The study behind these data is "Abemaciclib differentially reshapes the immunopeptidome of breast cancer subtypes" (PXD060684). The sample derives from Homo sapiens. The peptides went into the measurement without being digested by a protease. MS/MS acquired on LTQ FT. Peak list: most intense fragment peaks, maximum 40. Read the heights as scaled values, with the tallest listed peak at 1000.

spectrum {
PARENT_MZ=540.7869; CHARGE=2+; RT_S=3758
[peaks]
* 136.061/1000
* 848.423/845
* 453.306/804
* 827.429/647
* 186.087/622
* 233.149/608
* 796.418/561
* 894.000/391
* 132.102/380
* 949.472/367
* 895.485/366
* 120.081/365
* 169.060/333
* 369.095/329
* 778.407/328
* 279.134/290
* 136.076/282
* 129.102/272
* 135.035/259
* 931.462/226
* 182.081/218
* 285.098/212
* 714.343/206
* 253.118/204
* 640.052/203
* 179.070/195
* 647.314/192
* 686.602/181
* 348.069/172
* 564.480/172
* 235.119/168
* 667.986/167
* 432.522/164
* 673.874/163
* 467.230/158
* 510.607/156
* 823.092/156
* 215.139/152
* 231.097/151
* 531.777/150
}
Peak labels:
m/z 132.102: y1 +L
m/z 233.149: y2 +T
m/z 796.418: y7
m/z 895.485: y8 +V
m/z 186.087: b2 +GQ
m/z 848.423: b8
m/z 949.472: b9 +T
m/z 215.139: y2-H2O
m/z 778.407: y7-H2O
m/z 169.060: b2-NH3
m/z 931.462: b9-H2O
m/z 531.777: prec-H2O++
Suggested sequence: GQVPHSLETL (highly likely, 90%)
Mods: none
Mass error: -1.7 ppm
Matched intensity: 39%
Backbone bonds with an ion: 4 of 9
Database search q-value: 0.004
Protein: F-box only protein 7 (FBXO7, Q9Y3I1)
Residues: 177-186
Species: Homo sapiens